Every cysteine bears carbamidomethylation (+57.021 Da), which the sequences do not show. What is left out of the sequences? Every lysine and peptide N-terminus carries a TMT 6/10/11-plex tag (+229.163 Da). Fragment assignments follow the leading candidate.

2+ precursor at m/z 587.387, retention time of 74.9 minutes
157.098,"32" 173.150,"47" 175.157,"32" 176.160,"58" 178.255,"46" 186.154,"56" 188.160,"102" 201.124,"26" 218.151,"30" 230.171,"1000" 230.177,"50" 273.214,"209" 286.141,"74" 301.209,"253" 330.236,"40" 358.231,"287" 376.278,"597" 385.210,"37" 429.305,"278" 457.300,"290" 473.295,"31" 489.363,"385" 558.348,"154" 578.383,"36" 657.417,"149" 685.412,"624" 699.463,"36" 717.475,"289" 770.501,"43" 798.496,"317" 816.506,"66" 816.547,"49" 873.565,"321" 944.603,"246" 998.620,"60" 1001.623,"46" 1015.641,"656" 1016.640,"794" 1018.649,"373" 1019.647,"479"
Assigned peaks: 230.17 -> tag ion | 685.41 -> b5 | 376.28 -> y1 | 489.36 -> y2 | 873.57 -> y6 | 798.50 -> b6 | 457.30 -> b3 | 717.48 -> y4 | 358.23 -> b2 | 429.31 -> a3 | 301.21 -> b1 | 273.21 -> a1 | 657.42 -> a5 | 286.14 -> internal-GVE | 816.55 -> y5 | 770.50 -> a6 | 330.24 -> a2 | 385.21 -> internal-GVEV | 578.38 -> parent-H2O++ | 699.46 -> y4-H2O | 157.10 -> internal-GV
What it could be: {"AGVEVIK": "high, 95%"}
Matched intensity: 61%; Backbone bonds with an ion: 5 of 6; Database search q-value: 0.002; From protein: Signal recognition particle receptor FtsY (ftsY, B8FRM3); Taxon: Desulfitobacterium hafniense; Observed mass: 1172.759 Da

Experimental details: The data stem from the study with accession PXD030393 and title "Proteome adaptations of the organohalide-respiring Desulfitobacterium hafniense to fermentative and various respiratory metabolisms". The biological material was derived from Desulfitobacterium hafniense DCB-2. Sample details: strain: DCB-2; material: cells; extract: OFF-Gel peptide fraction; fraction: 06. Enzymatic digestion was performed using trypsin. Instrument = Orbitrap Fusion Lumos; fragmentation = HCD.